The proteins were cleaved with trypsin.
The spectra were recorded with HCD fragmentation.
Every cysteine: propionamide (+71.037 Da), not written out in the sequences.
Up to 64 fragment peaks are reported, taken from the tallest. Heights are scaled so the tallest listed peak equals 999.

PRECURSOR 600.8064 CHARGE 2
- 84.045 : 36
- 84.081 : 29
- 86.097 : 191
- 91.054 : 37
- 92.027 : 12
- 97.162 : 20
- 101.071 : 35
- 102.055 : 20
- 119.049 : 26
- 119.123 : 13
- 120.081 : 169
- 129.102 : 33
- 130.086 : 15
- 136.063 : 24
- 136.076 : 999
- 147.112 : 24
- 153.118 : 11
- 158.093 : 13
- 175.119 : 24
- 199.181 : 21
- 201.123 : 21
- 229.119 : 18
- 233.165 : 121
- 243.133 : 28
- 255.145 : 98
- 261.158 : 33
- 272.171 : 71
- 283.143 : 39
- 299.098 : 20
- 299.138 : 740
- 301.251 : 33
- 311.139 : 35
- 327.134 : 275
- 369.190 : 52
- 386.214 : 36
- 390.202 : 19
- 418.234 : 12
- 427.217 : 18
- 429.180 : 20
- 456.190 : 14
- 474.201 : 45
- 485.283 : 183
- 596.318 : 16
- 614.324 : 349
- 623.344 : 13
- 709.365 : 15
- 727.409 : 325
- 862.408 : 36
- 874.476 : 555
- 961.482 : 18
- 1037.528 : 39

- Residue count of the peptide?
  The peptide is 9 residues long.

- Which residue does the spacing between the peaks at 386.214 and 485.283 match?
  That is a gap of 99.069, so it matches valine (V) (residue mass 99.068).

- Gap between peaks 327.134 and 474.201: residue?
  The spacing of 147.067 matches phenylalanine (F), whose residue mass is 147.068.

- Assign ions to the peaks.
  E-H2O immonium 84.045; L/I immonium 86.097; E immonium 102.055; F immonium 120.081; Y immonium 136.076; y1-NH3 158.093; y1 175.119; int. EV-CO 201.123; int. EV 229.119; int. FI-CO 233.165; int. IE 243.133; y2-NH3 255.145; int. FI 261.158; y2 272.171; int. YF-CO 283.143; a2 299.138; int. YF 311.139; b2 327.134; y3-NH3 369.190; y3 386.214; int. FIE 390.202; b3-H2O 456.190; b3 474.201; y4 485.283; y5-H2O 596.318; y5 614.324; y6 727.409; y7 874.476

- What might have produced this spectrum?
  YYFIEVNPR, probability 0.99

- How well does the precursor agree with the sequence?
  With a calculated m/z of 600.8060, the error comes to +0.6 ppm.

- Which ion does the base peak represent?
  m/z 136.076, ion Y immonium, the immonium ion of tyrosine.